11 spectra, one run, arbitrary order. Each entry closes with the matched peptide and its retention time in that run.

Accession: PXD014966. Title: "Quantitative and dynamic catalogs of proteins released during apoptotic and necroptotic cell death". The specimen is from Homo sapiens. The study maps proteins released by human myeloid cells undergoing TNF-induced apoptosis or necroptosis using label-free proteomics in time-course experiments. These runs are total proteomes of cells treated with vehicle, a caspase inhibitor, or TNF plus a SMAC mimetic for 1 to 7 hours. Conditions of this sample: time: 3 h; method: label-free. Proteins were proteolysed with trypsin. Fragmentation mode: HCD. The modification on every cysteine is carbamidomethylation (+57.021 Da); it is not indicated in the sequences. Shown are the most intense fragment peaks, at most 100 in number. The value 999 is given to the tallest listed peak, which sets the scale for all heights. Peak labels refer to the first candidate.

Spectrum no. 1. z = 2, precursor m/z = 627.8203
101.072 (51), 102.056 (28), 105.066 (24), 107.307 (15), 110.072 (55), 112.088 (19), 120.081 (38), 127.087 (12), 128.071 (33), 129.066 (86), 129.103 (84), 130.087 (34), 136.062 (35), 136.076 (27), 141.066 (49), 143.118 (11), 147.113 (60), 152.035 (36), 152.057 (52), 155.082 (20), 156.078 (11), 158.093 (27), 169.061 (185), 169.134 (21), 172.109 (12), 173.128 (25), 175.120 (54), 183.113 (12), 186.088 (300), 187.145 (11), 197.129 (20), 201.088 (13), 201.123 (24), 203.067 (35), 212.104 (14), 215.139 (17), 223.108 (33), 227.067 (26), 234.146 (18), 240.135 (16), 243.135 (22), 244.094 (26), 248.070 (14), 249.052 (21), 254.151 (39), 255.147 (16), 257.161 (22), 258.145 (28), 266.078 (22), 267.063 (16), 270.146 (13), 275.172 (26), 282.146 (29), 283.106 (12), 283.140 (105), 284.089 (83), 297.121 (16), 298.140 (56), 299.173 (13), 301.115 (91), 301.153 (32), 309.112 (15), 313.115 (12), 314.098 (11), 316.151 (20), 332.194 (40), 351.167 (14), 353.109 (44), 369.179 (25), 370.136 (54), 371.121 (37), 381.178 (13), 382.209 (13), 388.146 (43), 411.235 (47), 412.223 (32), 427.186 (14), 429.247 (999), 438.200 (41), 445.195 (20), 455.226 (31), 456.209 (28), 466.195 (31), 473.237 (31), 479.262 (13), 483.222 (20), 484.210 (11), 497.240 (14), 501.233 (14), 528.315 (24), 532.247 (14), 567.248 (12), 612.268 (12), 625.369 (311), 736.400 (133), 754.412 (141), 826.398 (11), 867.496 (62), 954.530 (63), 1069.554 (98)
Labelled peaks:
  147.113 y1
  275.172 y2
  332.194 y3
  429.247 y4
  528.315 y5
  625.369 y6
  754.412 y7
  867.496 y8
  954.530 y9
  1069.554 y10
  186.088 b2
  301.115 b3
  388.146 b4
  501.233 b5
  826.398 b8
  129.103 y1-H2O
  130.087 y1-NH3
  257.161 y2-H2O
  258.145 y2-NH3
  411.235 y4-H2O
  412.223 y4-NH3
  736.400 y7-H2O
  169.061 b2-NH3
  283.106 b3-H2O
  284.089 b3-NH3
  370.136 b4-H2O
  371.121 b4-NH3
  483.222 b5-H2O
  484.210 b5-NH3
  612.268 b6-H2O
  158.093 a2
  473.237 a5
  127.087 int(PG-CO)
  155.082 int(PG)
  169.134 int(PV-CO)
  173.128 int(SI-CO)
  183.113 int(SI-H2O)
  197.129 int(PV)
  201.123 int(SI)
  203.067 int(DS)
  215.139 int(IE-CO)
  243.135 int(IE)
  244.094 int(QD)
  254.151 int(VPG)
  283.140 int(PGQ)
  298.140 int(DSI-H2O)
  316.151 int(DSI)
  382.209 int(VPGQ)
  445.195 int(DSIE)
  479.262 int(PVPGQ)
  101.072 immonium Q
  102.056 immonium E
Peptide: GQDSIEPVPGQK [confident, 99%]
Eluted at 33.5 min

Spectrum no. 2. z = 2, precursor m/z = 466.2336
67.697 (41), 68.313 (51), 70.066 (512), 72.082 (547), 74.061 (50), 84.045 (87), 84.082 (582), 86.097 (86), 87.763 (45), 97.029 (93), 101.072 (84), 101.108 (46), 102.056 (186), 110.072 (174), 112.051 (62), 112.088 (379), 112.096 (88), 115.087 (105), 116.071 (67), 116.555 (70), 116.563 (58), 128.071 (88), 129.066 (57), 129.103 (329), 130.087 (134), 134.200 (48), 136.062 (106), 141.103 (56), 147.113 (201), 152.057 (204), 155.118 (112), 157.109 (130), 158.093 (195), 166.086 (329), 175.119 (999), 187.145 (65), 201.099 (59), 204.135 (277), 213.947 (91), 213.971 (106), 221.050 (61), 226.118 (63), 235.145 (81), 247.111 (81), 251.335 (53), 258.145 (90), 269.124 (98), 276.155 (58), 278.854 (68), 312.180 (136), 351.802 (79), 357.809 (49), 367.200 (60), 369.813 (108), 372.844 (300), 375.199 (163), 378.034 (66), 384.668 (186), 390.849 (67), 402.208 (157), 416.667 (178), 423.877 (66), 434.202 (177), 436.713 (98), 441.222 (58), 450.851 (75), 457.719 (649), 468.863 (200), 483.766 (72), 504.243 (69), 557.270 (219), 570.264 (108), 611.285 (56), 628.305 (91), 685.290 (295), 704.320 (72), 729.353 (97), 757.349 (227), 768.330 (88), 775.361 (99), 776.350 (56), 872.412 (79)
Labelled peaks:
  175.119 y1
  375.199 y3
  504.243 y4
  704.320 y6
  775.361 y7
  557.270 b5
  628.305 b6
  757.349 b7
  157.109 y1-H2O
  158.093 y1-NH3
  611.285 b6-NH3
  729.353 a7
  457.719 precursor-NH3^2
  84.045 immonium E-H2O
  102.056 immonium E
  112.088 immonium R-NH3
Peptide: RAAEEAER [confident, 99%]
Eluted at 8.8 min

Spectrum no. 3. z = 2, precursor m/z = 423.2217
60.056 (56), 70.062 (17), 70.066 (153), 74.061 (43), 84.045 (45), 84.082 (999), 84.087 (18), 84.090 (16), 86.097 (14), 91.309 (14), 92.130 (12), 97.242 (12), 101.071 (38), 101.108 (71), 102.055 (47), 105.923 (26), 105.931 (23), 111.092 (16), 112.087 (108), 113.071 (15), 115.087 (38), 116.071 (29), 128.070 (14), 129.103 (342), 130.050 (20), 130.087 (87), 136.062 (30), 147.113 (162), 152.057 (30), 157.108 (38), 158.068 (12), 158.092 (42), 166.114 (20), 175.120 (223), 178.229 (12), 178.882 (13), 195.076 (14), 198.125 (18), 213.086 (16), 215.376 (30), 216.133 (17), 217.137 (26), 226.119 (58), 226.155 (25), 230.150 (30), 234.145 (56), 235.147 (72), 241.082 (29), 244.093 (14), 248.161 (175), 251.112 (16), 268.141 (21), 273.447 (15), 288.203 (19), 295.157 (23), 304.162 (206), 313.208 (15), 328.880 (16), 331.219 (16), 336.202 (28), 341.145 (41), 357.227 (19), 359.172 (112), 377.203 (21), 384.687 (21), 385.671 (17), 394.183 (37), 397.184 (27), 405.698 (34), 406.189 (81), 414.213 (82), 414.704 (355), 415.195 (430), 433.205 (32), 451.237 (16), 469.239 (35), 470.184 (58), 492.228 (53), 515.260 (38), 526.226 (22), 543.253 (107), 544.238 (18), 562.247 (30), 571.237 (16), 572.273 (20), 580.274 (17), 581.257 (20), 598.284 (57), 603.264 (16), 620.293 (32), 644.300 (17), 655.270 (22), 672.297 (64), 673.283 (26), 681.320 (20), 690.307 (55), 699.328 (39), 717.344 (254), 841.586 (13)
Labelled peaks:
  147.113 y1
  248.161 y2
  377.203 y3
  492.228 y4
  620.293 y5
  717.344 y6
  359.172 y6^2
  226.155 b2
  469.239 b4
  598.284 b5
  699.328 b6
  129.103 y1-H2O
  130.087 y1-NH3
  230.150 y2-H2O
  603.264 y5-NH3
  336.202 b3-H2O
  451.237 b4-H2O
  226.119 b4-H2O^2
  580.274 b5-H2O
  581.257 b5-NH3
  681.320 b6-H2O
  101.108 a1
  414.213 precursor-H2O^2
  414.704 precursor-NH3^2
  341.145 int(PQD)
  571.237 int(PQDET)
  70.066 immonium P
  74.061 immonium T
  84.045 immonium E-H2O
  84.082 immonium K-NH3
  101.071 immonium Q
  102.055 immonium E
Peptide: KPQDETK [confident, 99%]
Eluted at 0.8 min

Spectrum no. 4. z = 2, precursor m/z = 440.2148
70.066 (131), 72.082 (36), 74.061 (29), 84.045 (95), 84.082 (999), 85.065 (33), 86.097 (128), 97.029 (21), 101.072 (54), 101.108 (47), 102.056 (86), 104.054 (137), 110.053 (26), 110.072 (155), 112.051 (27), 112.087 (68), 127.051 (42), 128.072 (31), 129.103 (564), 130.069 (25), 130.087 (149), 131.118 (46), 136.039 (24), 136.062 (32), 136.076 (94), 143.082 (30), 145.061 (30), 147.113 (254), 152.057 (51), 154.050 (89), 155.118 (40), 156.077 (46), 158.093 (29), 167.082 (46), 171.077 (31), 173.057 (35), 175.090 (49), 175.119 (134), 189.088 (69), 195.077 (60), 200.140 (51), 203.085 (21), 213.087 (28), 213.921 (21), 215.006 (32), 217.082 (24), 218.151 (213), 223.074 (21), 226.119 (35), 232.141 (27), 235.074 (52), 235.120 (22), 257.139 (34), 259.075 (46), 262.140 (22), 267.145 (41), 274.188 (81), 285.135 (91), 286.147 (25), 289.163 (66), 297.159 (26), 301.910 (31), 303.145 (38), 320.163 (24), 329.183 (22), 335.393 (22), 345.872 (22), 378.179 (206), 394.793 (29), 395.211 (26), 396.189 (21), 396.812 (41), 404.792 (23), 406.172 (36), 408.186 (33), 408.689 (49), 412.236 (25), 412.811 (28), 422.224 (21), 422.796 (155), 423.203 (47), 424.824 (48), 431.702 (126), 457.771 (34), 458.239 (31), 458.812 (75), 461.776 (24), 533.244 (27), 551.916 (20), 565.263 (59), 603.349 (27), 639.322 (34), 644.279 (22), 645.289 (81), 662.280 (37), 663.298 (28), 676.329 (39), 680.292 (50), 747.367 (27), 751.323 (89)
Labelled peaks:
  147.113 y1
  218.151 y2
  565.263 y5
  680.292 y6
  751.323 y7
  200.140 b2
  533.244 b5
  662.280 b6
  129.103 y1-H2O
  130.087 y1-NH3
  329.183 y3-H2O
  297.159 b3-H2O
  644.279 b6-H2O
  101.108 a1
  431.702 precursor-NH3^2
  84.045 immonium E-H2O
  84.082 immonium K-NH3
  102.056 immonium E
  104.054 immonium M
Peptide: KADSMEAK [confident, 99%]
Eluted at 8.8 min

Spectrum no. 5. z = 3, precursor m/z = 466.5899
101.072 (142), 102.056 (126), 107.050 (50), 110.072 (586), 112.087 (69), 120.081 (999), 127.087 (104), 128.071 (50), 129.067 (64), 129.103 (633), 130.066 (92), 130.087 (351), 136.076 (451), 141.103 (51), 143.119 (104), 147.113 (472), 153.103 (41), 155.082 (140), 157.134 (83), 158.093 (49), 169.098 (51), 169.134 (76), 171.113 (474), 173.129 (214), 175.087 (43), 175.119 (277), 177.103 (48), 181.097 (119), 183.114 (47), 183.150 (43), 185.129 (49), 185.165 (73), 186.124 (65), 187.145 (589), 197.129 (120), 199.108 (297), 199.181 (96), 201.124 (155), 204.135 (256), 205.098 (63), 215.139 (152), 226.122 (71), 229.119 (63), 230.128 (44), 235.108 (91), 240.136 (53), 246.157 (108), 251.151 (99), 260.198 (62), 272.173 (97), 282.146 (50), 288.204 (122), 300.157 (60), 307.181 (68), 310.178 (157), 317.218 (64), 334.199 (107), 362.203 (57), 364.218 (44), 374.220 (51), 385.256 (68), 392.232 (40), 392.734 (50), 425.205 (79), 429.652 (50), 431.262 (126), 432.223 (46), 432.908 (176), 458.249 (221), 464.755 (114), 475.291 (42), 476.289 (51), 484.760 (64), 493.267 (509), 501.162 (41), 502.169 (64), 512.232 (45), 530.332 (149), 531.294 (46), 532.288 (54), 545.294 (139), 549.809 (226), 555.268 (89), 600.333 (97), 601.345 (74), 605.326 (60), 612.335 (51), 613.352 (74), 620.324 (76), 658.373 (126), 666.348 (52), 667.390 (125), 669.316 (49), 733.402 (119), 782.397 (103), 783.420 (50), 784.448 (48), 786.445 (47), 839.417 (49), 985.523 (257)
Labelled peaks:
  147.113 y1
  204.135 y2
  317.218 y3
  431.262 y4
  530.332 y5
  667.390 y6
  334.199 y6^2
  464.755 y9^2
  985.523 y10
  493.267 y10^2
  549.809 y11^2
  600.333 y12^2
  432.908 y13^3
  199.108 b2
  300.157 b3
  129.103 y1-H2O
  130.087 y1-NH3
  186.124 y2-H2O
  181.097 b2-H2O
  282.146 b3-H2O
  171.113 a2
  177.103 int(GF-CO)
  187.145 int(TL-CO)
  197.129 int(TL-H2O)
  205.098 int(GF)
  215.139 int(TL)
  110.072 immonium H
  120.081 immonium F
Peptide: TPTLGGGFHVNLGK [confident, 99%]
Eluted at 63.9 min

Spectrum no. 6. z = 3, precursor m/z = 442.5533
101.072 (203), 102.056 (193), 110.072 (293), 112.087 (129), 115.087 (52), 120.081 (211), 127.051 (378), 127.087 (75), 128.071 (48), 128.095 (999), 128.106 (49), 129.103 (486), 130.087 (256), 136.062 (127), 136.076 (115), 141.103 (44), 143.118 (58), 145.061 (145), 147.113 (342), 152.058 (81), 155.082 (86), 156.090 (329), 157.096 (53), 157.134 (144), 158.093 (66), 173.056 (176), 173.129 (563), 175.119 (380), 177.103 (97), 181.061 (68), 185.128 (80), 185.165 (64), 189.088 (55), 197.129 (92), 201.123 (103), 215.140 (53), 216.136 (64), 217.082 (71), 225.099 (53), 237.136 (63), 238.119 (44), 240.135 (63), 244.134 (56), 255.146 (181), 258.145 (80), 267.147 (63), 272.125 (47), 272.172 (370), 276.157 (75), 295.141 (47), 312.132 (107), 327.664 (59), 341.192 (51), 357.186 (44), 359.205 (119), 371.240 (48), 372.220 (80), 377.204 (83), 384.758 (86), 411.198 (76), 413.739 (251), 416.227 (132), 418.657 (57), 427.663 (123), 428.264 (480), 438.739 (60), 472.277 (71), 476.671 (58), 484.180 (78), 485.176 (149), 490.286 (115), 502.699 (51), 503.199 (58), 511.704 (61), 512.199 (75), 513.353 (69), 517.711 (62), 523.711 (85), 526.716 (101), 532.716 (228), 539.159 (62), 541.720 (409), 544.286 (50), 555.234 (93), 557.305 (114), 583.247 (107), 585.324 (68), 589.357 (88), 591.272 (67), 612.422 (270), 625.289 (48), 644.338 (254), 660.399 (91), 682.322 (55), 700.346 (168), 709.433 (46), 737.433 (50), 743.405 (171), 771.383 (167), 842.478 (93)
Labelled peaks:
  175.119 y1
  272.172 y2
  371.240 y3
  428.264 y4
  557.305 y5
  644.338 y6
  743.405 y7
  842.478 y8
  173.056 b2
  484.180 b5
  583.247 b6
  682.322 b7
  158.093 y1-NH3
  255.146 y2-NH3
  145.061 a2
  312.132 int(SSH)
  411.198 int(SSHV)
  102.056 immonium E
  110.072 immonium H
  112.087 immonium R-NH3
Peptide: GDSSHVVSEGVPR [confident, 99%]
Probably co-isolated: DGVVRPLK, charge 2, m/z 442.27; its peaks: y1 147.113, b3 272.125, y4 513.353, y5 612.422, b7 737.433
Eluted at 26.5 min

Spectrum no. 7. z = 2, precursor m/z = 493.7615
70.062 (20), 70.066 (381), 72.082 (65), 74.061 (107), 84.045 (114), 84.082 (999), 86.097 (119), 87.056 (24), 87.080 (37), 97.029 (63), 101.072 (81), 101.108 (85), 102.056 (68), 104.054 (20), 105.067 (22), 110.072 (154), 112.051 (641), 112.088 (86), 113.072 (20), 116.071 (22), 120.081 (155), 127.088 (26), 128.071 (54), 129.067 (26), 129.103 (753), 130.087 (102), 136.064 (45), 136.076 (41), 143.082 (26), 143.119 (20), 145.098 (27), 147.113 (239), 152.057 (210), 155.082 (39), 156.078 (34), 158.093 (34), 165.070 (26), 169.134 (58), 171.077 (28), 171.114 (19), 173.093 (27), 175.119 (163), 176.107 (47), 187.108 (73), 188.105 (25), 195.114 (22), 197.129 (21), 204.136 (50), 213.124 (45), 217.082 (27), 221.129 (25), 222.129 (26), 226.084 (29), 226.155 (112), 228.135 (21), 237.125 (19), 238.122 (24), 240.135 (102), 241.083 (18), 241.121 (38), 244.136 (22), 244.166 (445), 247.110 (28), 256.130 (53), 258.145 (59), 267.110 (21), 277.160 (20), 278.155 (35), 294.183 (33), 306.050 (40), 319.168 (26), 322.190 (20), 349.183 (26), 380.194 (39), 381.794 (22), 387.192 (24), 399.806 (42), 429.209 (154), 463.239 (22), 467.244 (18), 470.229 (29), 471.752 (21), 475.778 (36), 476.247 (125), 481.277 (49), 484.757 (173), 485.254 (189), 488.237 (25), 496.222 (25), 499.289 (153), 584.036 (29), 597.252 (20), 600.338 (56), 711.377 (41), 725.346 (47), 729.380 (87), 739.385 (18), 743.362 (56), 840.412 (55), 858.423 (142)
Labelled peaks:
  147.113 y1
  244.166 y2
  499.289 y5
  600.338 y6
  729.380 y7
  858.423 y8
  258.145 b2
  387.192 b3
  488.237 b4
  743.362 b7
  840.412 b8
  129.103 y1-H2O
  130.087 y1-NH3
  226.155 y2-H2O
  481.277 y5-H2O
  240.135 b2-H2O
  241.121 b2-NH3
  470.229 b4-H2O
  725.346 b7-H2O
  101.108 a1
  484.757 precursor-H2O^2
  485.254 precursor-NH3^2
  256.130 int(TPG)
  70.066 immonium P
  74.061 immonium T
  84.045 immonium E-H2O
  84.082 immonium K-NH3
  102.056 immonium E
Peptide: KEETPGTPK [confident, 99%]
Eluted at 10.3 min

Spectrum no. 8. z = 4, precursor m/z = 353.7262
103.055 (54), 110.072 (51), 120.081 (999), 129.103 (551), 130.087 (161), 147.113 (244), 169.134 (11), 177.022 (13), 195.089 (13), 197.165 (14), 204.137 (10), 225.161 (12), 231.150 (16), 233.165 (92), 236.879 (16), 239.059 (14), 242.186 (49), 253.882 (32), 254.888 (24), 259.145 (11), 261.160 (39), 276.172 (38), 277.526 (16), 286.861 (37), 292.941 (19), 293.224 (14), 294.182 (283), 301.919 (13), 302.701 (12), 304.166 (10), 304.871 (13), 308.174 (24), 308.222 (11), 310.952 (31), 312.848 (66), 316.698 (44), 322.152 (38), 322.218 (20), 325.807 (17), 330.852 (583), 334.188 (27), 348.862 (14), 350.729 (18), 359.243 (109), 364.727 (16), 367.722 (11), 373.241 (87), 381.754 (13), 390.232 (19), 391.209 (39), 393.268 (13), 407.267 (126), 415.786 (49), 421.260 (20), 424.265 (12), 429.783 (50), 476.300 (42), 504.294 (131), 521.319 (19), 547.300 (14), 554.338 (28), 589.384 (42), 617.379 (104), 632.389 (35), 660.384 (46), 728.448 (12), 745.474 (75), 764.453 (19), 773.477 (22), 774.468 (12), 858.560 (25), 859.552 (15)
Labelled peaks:
  147.113 y1
  294.182 y2
  407.267 y3
  204.137 y3^2
  554.338 y4
  242.186 b2
  632.389 b6
  316.698 b6^2
  745.474 b7
  373.241 b7^2
  858.560 b8
  429.783 b8^2
  286.861 b8^3
  129.103 y1-H2O
  130.087 y1-NH3
  276.172 y2-H2O
  225.161 b2-NH3
  728.448 b7-NH3
  364.727 b7-NH3^2
  195.089 int(HG)
  233.165 int(IF-CO)
  261.160 int(IF)
  308.174 int(HGL)
  334.188 int(PVH)
  391.209 int(PVHG)
  421.260 int(HGLI)
  504.294 int(PVHGL)
  617.379 int(PVHGLI)
  110.072 immonium H
  120.081 immonium F
Peptide: LKPVHGLIFLFK [confident, 99%]
Eluted at 82.7 min

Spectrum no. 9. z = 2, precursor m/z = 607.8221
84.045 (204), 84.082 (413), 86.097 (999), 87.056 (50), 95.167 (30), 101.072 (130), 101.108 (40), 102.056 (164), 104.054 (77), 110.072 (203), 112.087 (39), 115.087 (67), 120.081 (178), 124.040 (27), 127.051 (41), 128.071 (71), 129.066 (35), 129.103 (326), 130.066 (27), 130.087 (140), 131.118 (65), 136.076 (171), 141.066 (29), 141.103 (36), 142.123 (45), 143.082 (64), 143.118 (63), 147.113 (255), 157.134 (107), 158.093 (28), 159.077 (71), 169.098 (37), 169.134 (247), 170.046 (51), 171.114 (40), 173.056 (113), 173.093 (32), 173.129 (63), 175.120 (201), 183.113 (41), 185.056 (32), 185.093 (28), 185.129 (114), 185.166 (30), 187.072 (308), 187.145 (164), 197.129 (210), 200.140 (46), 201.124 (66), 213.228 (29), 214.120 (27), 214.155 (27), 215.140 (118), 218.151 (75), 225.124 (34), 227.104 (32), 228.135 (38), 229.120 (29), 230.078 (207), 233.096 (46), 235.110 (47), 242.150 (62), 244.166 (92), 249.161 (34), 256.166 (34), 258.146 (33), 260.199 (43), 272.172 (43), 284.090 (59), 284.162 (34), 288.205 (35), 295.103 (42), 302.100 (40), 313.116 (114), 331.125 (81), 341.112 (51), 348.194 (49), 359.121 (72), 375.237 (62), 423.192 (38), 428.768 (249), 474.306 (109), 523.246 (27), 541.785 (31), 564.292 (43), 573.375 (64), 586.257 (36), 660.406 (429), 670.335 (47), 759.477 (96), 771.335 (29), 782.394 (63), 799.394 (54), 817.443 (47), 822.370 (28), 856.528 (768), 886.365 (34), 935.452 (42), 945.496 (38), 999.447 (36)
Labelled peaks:
  175.120 y1
  375.237 y3
  474.306 y4
  573.375 y5
  660.406 y6
  759.477 y7
  856.528 y8
  428.768 y8^2
  173.056 b2
  230.078 b3
  359.121 b4
  158.093 y1-NH3
  341.112 b4-H2O
  331.125 a4
  284.090 int(DGE-H2O)
  284.162 int(PVS)
  302.100 int(DGE)
  84.045 immonium E-H2O
  102.056 immonium E
  112.087 immonium R-NH3
Peptide: GDGEPVSVVTVR [confident, 99%]
Eluted at 49.1 min

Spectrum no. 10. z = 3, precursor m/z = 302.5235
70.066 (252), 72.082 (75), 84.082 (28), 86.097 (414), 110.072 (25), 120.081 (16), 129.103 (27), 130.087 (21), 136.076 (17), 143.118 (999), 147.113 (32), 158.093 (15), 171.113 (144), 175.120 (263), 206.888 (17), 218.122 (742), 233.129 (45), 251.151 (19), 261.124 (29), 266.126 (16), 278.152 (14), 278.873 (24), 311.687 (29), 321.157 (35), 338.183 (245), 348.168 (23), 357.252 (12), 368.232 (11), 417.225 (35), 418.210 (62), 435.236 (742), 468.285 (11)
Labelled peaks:
  147.113 y1
  357.252 y3
  311.687 y5^2
  368.232 y6^2
  171.113 b2
  129.103 y1-H2O
  130.087 y1-NH3
  468.285 y4-NH3
  143.118 a2
  251.151 int(LH)
  266.126 int(HQ)
  70.066 immonium P
  72.082 immonium V
  84.082 immonium K-NH3
  86.097 immonium L/I
  110.072 immonium H
Peptide: AVLHQPLK [confident, 98%]
Eluted at 25.6 min

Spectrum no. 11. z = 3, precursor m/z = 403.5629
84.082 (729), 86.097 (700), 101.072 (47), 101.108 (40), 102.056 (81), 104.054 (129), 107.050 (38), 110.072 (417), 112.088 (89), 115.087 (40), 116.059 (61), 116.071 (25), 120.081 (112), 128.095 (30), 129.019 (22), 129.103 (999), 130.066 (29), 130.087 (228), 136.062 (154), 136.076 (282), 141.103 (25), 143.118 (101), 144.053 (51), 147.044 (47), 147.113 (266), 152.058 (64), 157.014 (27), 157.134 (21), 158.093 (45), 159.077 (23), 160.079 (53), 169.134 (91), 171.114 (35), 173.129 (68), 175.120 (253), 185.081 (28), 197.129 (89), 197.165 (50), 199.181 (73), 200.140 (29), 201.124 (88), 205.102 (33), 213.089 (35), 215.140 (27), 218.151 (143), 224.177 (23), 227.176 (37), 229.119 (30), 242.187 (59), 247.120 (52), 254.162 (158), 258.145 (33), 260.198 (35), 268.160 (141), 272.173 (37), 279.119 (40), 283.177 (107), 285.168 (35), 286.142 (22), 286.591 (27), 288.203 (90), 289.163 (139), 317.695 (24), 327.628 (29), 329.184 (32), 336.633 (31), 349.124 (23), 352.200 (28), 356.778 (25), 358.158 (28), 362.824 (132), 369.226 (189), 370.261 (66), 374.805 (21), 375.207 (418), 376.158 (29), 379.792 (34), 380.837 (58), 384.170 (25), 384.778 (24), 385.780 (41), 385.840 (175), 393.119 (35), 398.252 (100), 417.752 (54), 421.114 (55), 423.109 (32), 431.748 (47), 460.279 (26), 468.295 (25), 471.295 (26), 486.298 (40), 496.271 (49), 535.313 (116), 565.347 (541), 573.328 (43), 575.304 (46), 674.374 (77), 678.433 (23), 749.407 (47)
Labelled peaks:
  147.113 y1
  218.151 y2
  460.279 y4
  575.304 y5
  674.374 y6
  285.168 b2
  398.252 b3
  535.313 b4
  268.160 b4^2
  317.695 b5^2
  749.407 b6
  375.207 b6^2
  431.748 b7^2
  496.271 b8^2
  129.103 y1-H2O
  130.087 y1-NH3
  200.140 y2-H2O
  201.124 y2-NH3
  329.184 y3-H2O
  370.261 a3
  84.082 immonium K-NH3
  86.097 immonium L/I
  101.072 immonium Q
  101.108 immonium K
  102.056 immonium E
  110.072 immonium H
  112.088 immonium R-NH3
Peptide: RQIHVDIEAK [confident, 99%]
Probably co-isolated: KIPVPPR, charge 2, m/z 403.77; its peaks: y1 175.120, b2 242.187, y2 272.173, y3 369.226, y4 468.295, y5 565.347, y6 678.433
Eluted at 29.2 min